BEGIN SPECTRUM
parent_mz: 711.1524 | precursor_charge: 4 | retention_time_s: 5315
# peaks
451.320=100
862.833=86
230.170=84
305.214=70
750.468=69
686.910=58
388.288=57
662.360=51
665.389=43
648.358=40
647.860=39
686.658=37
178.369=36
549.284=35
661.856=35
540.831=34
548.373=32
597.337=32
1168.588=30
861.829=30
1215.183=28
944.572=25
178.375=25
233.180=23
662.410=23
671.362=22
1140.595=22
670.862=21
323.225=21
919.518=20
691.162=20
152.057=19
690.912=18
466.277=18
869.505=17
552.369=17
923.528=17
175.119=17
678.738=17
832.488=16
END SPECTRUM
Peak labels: 451.320: y1, 305.214: intact tag, 750.468: y4, 686.910: prec-H3PO4 4+ isotope, 648.358: b3, 686.658: prec-H3PO4 4+, 549.284: b2, 540.831: b4 2+, 552.369: y2, 832.488: y9-H3PO4 2+
Best hit: [TMTpro]-EDVK[TMTpro]PWEK[TMTpro]S[Phospho]PTTK[TMTpro] - near certain, 99%
Mods: a TMTpro tag on the N-terminus, a TMTpro tag on K4, a TMTpro tag on K8, phosphorylation on S9 and a TMTpro tag on K13; Chemical formula: C101[13C]28H210N21[15N]8O38P; Calculated monoisotopic mass: 2840.5831 Da; Share of listed intensity explained: 34%; Bonds covered: 6 of 12; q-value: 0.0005; Protein match: Inhibitor of Bruton tyrosine kinase (Ibtk, Q6ZPR6); Protein's organism: Mus musculus

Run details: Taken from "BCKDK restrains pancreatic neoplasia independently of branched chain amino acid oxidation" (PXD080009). Sample organism: Mus musculus. The sample: material: pancreas tissue; extract: phosphopeptide enrichment (Fe-NTA). Cleavage enzyme: trypsin. Tandem mass spectra were obtained on Orbitrap Fusion Lumos by means of HCD fragmentation.